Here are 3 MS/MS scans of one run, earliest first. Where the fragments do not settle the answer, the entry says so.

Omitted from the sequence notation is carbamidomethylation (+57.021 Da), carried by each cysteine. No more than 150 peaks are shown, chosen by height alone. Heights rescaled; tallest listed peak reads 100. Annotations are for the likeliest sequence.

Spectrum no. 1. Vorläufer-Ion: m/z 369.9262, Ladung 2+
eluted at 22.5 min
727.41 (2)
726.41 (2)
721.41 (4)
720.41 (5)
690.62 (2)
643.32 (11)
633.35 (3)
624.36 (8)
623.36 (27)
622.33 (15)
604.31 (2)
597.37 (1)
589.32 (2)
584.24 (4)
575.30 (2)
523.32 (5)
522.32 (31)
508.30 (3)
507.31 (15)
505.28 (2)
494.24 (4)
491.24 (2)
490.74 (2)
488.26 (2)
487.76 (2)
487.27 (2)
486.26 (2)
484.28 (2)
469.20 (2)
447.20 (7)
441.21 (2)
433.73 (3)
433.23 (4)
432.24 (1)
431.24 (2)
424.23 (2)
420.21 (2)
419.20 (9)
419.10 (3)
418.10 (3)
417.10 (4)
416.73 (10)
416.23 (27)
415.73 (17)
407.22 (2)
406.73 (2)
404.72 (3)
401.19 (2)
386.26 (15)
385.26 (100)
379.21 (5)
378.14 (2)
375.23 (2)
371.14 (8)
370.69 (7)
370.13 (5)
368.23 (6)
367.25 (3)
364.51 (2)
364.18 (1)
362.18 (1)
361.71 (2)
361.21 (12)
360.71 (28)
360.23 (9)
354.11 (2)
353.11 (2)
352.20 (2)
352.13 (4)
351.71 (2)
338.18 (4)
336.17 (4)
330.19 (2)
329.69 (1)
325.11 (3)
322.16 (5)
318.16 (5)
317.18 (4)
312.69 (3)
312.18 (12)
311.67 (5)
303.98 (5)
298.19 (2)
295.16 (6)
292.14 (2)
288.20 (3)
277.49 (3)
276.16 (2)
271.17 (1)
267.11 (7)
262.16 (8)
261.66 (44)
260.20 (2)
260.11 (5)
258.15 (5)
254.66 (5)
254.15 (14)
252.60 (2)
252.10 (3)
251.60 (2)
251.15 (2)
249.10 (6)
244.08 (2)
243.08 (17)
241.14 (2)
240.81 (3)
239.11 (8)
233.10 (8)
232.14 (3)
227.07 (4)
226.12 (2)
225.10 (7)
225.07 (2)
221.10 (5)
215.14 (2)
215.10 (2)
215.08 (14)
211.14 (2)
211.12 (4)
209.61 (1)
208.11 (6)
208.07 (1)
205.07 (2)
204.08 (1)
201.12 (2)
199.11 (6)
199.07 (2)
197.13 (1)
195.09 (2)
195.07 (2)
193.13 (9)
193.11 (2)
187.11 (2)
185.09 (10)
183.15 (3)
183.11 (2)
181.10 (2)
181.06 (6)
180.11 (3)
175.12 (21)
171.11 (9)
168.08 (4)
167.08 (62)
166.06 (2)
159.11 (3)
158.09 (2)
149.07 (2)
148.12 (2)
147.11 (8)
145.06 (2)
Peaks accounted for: nothing assigned
Top hit: no confident match

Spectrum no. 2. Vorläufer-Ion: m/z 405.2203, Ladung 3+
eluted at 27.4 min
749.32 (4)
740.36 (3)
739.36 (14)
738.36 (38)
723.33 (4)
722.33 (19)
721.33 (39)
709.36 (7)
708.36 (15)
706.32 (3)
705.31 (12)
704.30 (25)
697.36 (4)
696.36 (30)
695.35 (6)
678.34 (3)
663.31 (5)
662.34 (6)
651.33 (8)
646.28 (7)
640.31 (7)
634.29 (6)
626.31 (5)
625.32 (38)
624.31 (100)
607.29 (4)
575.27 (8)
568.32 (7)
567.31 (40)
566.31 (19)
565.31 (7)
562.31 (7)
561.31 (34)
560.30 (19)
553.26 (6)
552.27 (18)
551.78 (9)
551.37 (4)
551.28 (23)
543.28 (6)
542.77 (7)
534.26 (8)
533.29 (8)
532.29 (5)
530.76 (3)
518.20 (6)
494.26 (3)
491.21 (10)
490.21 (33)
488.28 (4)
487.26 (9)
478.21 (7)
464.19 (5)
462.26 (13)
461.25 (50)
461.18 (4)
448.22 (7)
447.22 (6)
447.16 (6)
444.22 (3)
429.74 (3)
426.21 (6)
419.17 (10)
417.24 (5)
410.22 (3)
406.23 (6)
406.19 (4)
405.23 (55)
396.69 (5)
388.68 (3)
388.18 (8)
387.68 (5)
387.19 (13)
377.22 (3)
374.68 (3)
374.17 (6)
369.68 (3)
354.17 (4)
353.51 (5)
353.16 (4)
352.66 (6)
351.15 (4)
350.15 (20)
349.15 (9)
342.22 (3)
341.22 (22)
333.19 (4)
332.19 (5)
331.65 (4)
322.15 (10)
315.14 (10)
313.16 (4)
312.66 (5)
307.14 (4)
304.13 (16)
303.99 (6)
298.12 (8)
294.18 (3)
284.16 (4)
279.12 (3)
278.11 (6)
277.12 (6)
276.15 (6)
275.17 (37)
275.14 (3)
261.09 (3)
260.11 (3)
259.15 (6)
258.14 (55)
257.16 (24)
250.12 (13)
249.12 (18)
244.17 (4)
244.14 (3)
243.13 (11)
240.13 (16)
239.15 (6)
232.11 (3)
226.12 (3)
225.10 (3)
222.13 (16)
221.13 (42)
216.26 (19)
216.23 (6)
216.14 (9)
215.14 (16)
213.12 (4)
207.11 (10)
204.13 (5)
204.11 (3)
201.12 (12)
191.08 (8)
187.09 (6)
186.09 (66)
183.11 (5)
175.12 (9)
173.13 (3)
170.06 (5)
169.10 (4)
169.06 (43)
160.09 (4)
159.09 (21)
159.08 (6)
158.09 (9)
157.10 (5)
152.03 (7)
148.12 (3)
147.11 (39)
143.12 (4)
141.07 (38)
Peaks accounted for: nothing assigned
Top hit: unassigned

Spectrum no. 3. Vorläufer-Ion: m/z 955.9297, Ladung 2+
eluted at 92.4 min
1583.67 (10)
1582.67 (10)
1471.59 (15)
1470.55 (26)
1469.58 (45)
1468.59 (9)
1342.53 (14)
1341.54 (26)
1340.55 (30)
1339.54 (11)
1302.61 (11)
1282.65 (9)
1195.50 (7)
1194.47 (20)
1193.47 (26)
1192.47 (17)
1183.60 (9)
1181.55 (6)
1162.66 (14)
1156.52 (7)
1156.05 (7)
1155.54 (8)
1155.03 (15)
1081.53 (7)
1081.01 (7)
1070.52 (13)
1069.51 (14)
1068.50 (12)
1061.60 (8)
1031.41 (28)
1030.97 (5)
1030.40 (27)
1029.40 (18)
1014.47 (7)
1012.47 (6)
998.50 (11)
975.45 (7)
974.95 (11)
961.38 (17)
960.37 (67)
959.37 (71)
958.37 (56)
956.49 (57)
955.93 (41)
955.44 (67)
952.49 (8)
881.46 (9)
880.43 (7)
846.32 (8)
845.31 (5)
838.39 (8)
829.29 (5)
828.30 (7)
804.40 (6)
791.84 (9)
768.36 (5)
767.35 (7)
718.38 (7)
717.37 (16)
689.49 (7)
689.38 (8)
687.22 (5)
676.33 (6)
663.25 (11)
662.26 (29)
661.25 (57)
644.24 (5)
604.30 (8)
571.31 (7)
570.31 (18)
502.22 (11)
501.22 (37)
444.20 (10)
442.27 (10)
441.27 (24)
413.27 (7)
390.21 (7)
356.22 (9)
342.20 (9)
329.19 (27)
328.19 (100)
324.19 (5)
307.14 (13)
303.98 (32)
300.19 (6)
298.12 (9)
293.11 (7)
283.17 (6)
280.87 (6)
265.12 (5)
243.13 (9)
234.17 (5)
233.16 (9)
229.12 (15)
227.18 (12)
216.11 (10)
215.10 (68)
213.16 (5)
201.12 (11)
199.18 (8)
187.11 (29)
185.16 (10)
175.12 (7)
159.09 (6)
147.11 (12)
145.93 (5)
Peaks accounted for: nothing assigned
Top hit: none found

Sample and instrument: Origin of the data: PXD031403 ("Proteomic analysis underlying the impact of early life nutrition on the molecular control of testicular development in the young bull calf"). The origin of the sample is Bos taurus. Recorded for this sample: material: testes parenchyma. Enzyme used for proteolysis: trypsin. Tandem mass spectra were obtained on Q Exactive by means of HCD fragmentation.